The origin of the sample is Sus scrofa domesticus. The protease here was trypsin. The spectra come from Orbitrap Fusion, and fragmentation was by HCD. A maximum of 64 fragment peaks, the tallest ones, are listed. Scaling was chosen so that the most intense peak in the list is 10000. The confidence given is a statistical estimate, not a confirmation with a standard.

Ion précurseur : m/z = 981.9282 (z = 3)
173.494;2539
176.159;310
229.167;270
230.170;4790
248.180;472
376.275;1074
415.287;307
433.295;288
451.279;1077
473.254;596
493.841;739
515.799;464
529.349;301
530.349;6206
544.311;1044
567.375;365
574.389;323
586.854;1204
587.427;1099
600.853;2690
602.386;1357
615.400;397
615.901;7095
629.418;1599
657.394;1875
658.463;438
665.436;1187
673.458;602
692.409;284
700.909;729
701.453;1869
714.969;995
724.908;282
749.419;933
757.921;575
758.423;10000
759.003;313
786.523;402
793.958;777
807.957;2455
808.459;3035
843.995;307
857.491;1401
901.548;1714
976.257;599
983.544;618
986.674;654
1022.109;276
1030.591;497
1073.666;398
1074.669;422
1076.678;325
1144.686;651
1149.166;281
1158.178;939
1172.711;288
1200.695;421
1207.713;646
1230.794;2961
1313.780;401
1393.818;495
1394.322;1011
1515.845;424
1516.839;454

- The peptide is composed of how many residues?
  Number of residues: 19.

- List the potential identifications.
  (tmt)-K(tmt)AQDEGLLSDVVPFK(tmt)VPGK(tmt)
How sure: confident
Alternative assignments: -

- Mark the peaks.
  b10++ 758.423
y7++ 615.901
y3 530.349
tag ion 230.170
b11++ 13C 808.459
y7 1230.794
b7++ 600.853
b11++ 807.957
b8++ 657.394
VPFK(tmt) internal 701.453
b4 901.548
y4 629.418
b12++ 857.491
PFK(tmt) internal 602.386
y8++ 665.436
b1 587.427
b4++ 451.279
y1 376.275
b6++ 544.311
y9++ 714.969
b15++ 1158.178
b10-H2O++ 749.419
y5++ 493.841
b9++ 700.909
y5 986.674
b16++ 1207.713
precursor-NH3+++ 976.257
b5 1030.591
b5++ 515.799
b10 13C 1516.839
b2 658.463
b10 1515.845
b7 1200.695
b3 786.523
b8 1313.780
y6++ 567.375
y2-H2O 415.287
y2 433.295
b15-H2O++ 1149.166
y15++ 1022.109